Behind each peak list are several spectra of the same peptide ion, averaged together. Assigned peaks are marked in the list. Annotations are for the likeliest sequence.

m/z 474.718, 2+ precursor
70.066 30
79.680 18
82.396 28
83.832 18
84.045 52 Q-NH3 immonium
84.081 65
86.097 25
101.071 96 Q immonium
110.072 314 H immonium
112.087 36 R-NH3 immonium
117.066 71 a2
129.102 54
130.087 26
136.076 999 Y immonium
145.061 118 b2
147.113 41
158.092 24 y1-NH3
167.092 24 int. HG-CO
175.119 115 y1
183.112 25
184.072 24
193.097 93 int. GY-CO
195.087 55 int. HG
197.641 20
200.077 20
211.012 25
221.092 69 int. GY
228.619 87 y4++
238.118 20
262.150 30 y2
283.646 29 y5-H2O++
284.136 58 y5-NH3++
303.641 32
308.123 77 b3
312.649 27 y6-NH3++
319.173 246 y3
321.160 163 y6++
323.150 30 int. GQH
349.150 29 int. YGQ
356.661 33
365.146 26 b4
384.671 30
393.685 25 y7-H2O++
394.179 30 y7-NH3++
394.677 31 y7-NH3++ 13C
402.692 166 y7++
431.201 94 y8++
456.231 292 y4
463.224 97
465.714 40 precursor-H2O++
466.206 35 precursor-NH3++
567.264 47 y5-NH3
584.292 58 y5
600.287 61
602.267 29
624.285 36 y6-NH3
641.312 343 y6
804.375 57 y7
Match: SGYGQHGSR
Conf.: high, 99%
Backbone bonds with an ion: 8 of 8
Residues the ladder does not order: none

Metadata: The biological material was derived from Homo sapiens. Fragment ions were generated by HCD.